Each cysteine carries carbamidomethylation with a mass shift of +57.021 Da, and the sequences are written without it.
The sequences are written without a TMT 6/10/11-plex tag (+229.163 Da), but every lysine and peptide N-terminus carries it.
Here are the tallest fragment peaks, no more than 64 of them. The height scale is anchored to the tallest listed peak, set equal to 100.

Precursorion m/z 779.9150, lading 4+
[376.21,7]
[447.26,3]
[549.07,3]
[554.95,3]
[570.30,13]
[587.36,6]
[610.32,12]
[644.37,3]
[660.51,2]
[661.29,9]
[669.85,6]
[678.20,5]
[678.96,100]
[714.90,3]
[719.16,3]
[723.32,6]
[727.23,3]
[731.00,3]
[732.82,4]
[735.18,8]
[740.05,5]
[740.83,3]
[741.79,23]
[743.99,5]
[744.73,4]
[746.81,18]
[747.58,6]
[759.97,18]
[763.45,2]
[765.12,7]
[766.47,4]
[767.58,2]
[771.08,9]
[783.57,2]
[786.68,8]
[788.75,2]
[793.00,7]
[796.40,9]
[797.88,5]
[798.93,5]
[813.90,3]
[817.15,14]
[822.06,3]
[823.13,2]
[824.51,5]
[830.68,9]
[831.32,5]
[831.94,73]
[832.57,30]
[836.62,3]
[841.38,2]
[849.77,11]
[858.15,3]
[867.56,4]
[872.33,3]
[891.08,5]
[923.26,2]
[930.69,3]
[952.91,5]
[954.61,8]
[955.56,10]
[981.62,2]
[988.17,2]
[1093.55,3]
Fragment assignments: no ion series assigned
Proposed peptide: no confident match
Precursor neutral mass: 3115.631 Da

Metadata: This one is from Homo sapiens. The sample: material: liver biopsy; clinical group: chronic hepatitis C virus infection; treatment: before and after direct-acting antiviral therapy mixed in TMT plex. MS/MS acquired on Orbitrap Fusion. Fragment masses are of low resolution, good to about 0.5 m/z.